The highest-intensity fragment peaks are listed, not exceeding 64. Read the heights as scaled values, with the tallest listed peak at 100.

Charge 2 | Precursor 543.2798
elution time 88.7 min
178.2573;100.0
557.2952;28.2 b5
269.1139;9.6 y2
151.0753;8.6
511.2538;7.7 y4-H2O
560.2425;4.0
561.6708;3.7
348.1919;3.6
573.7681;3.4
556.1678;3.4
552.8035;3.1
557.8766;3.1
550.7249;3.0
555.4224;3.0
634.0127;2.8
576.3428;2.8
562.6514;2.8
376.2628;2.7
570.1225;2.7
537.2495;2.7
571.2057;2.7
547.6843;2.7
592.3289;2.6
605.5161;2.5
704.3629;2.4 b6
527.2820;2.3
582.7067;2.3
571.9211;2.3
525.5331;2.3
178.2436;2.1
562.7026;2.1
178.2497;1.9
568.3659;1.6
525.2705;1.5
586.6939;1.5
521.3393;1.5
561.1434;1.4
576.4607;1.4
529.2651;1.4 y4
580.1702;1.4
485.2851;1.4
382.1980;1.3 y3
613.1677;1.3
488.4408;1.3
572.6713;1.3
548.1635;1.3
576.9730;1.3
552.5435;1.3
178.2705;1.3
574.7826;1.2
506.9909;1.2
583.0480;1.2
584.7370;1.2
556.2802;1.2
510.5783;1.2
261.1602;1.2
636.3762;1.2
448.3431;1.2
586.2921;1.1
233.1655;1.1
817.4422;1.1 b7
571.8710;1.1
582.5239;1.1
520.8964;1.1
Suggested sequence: TELVNFLSY
Certainty: tentative, 50%
Other possibilities: ETALAAFLSY [speculative, 10%]

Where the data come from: organism=Homo sapiens. Experimental condition: material: brain tumor tissue; clinical group: medulloblastoma; extract: HLA class I immunoprecipitation (W6/32). Keep in mind that nobody digested this sample with a protease before measuring it. The mass spectrometer used was Orbitrap Fusion Lumos, with CID as the fragmentation method.